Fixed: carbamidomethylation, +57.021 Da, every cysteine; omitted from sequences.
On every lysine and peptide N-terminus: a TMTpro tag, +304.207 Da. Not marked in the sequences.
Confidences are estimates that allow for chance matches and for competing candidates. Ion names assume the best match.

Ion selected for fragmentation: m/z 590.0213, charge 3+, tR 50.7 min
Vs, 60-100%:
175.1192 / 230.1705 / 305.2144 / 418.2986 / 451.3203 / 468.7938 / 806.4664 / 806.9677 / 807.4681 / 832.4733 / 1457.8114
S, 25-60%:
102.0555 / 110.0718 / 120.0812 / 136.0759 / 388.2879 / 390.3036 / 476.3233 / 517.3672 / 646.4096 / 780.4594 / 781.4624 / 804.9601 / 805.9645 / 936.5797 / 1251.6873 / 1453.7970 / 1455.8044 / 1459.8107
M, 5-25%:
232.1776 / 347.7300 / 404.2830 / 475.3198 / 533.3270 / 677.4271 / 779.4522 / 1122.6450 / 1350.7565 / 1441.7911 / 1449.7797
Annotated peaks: y1 +R = 175.1192 | y3^2+ +SK = 347.7300 | y5 +IE = 936.5797 | y5^2+ = 468.7938 | y7 +AD = 1122.6450 | y8 +E = 1251.6873 | y9 +V = 1350.7565 | b1 +L = 418.2986 | b2 +V = 517.3672 | b3 +E = 646.4096 | b5 +AD = 832.4733 | y3-NH3 = 677.4271 | y4-NH3 = 806.4664 | a1 = 390.3036 | E immonium = 102.0555 | tag ion = 305.2144
Candidate peptides:
1) LVEADIESKR - 0.99
Chemical formula: C65[13C]14H136N16[15N]4O24 | Monoisotopic mass: 1767.0387 Da | Explained intensity: 43% | Bond coverage: 6 of 9 | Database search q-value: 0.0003 | Measured neutral mass: 1767.042 Da | Residues the ladder does not order: A4-D5, I6-E7, S8-K9

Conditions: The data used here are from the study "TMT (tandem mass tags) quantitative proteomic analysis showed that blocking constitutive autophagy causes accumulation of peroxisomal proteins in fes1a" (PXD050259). Species sampled: Arabidopsis thaliana. Digestion: trypsin. Instrument and fragmentation method: Q Exactive HF, HCD.